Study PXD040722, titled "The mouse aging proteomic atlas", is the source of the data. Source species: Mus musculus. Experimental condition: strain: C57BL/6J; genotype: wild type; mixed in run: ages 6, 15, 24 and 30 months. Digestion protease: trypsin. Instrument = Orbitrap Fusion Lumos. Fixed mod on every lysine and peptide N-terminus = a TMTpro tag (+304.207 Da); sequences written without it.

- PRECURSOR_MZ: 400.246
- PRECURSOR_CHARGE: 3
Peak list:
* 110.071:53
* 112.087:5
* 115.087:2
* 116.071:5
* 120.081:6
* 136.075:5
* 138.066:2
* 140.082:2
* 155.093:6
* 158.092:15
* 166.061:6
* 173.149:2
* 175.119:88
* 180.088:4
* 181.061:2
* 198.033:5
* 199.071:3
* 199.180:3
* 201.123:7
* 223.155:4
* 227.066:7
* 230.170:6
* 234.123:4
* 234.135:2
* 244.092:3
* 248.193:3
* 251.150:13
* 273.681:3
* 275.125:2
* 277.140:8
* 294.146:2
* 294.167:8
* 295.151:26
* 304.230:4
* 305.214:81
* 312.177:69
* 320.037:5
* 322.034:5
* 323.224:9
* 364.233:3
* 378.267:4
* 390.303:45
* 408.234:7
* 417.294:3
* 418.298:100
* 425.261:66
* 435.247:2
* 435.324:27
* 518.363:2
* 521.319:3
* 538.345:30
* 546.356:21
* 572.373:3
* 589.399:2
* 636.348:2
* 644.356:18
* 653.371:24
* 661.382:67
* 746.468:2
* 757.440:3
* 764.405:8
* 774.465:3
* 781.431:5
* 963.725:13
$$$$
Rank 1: LQDLLHR, probability 50%; or LQDLIHR, probability 50%
Mass alone cannot separate the I and L versions.
Neutral mass: 1197.716 Da
What each peak is under the best match:
b1	418.298
y1	175.119
intact tag	305.214
y2	312.177
b3	661.382
y3	425.261
imm(H)	110.071
a1	390.303
y4	538.345
y2-NH3	295.151
y5	653.371
b2	546.356
b3-NH3	644.356
y1-NH3	158.092
internal LH	251.150
y2-H2O	294.167
y6-NH3	764.405
y3-NH3	408.234
imm(R-NH3)	112.087
y6	781.431
internal LH-CO	223.155
y4-NH3	521.319
internal QD	244.092
b4	774.465
b4-NH3	757.440
internal LLH	364.233
a2	518.363
y5-NH3	636.348
a4	746.468